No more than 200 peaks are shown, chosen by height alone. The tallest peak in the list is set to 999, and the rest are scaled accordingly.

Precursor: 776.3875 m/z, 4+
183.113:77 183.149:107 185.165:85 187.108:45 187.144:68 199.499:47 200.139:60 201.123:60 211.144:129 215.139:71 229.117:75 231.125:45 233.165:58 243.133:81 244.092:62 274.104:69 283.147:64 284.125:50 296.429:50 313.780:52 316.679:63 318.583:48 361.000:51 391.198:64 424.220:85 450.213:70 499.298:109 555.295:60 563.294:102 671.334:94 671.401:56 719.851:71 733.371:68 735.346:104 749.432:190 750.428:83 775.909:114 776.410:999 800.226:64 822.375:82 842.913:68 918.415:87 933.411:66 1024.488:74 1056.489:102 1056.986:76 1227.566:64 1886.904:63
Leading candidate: KHSTVPVIETGAGIVHTYFDQSGDLAM(+15.99)GR (prob. 0.60)
Identified fragments: 450.213 [y4], 563.294 [y5 +L], 735.346 [y7 +GD], 822.375 [y8 +S], 1056.489 [y20(2+)], 749.432 [b7], 499.298 [y5-CH4SO], 933.411 [y9-NH3], 1024.488 [y20-CH4SO(2+)], 316.679 [b6-H2O(2+)], 1056.986 [y20(2+) iso1]

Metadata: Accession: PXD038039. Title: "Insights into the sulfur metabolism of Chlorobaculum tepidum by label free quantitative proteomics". Sample source (organism): Chlorobaculum tepidum TLS. The sample: material: whole cell lysate; time: 20 hours post incubation. The proteins had been digested by trypsin. Acquired with HCD fragmentation.